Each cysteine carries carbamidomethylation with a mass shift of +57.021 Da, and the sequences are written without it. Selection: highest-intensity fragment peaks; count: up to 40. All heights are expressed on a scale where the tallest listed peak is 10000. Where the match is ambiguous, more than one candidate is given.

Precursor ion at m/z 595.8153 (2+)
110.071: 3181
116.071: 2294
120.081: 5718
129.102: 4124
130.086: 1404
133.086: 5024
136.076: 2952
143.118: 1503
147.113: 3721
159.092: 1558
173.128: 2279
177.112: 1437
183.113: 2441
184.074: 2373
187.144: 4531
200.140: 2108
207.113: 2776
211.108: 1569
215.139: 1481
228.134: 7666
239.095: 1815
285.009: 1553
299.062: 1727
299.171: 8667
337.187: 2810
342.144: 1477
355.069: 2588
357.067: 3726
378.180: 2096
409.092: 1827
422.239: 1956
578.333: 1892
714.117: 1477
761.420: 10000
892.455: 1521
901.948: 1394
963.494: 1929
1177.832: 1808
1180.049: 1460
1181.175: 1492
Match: LNAMPLEFAGK (prob. 99%)
Modified residues: none | Molecular formula: C54H87N13O15S | Calculated monoisotopic mass: 1189.6165 Da | Precursor error: -0.4 ppm | Matched intensity: 44% | Bond coverage: 5 of 10 | Species: Phaffia rhodozyma | Precursor neutral mass: 1189.616 Da | Residues the ladder does not order: L1-N2, P5-E7, F8-G10
Assignments: imm F = 120.081; y(1)-H2O = 129.102; y(1)-NH3 = 130.086; y(1) = 147.113; a(2) = 200.140; b(2)-NH3 = 211.108; b(2) = 228.134; b(3) = 299.171; y(4) = 422.239; y(7) = 761.420; y(8) = 892.455; y(9) = 963.494

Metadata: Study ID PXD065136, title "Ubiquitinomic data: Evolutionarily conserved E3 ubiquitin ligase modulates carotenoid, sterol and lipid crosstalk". The material is from Phaffia rhodozyma. Digest: trypsin. Spectra were acquired by HCD fragmentation; the instrument was Q Exactive HF-X.